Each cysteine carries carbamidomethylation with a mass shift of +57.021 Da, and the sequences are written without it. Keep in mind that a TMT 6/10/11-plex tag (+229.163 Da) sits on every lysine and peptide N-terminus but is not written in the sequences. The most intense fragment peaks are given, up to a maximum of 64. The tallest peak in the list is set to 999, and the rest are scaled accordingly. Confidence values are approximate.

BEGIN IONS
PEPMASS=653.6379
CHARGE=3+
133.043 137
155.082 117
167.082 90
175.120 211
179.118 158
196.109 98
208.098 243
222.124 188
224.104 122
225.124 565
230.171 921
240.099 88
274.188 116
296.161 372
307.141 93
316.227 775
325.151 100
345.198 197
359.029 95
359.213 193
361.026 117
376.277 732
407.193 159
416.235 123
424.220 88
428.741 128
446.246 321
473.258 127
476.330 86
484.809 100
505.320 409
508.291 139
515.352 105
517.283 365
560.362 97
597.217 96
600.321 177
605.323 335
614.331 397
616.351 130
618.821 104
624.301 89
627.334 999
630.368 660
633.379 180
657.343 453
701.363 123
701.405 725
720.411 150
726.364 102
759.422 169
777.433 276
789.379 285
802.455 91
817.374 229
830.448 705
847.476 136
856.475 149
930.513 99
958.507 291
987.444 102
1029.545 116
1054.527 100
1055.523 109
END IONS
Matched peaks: 133.043 imm. C(cam) | 230.171 intact tag | 359.213 b(1) | 376.277 y(1) | 428.741 y(6)-H2O(2+) | 446.246 b(2) | 505.320 y(2) | 600.321 b(4) | 616.351 y(3)-NH3 | 633.379 y(3) | 657.343 b(5) | 720.411 y(4) | 759.422 y(5)-H2O | 777.433 y(5) | 789.379 a(6) | 817.374 b(6) | 856.475 y(6)-H2O | 987.444 b(8)-H3PO4
Candidate: ESPGGCTS(ph)PGSQEK
Confidence in the match: strong, 85%
Next best: ESPGGCT(ph)SPGSQEK [very weak, 10%]
Intensity explained: 33%; Source protein: Microtubule-associated protein 9 (Map9, Q3TRR0); Protein's organism: Mus musculus; Neutral mass: 1957.892 Da

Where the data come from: Species: Mus musculus. Conditions of this sample: strain: C57BL/6J; material: pancreatic islets.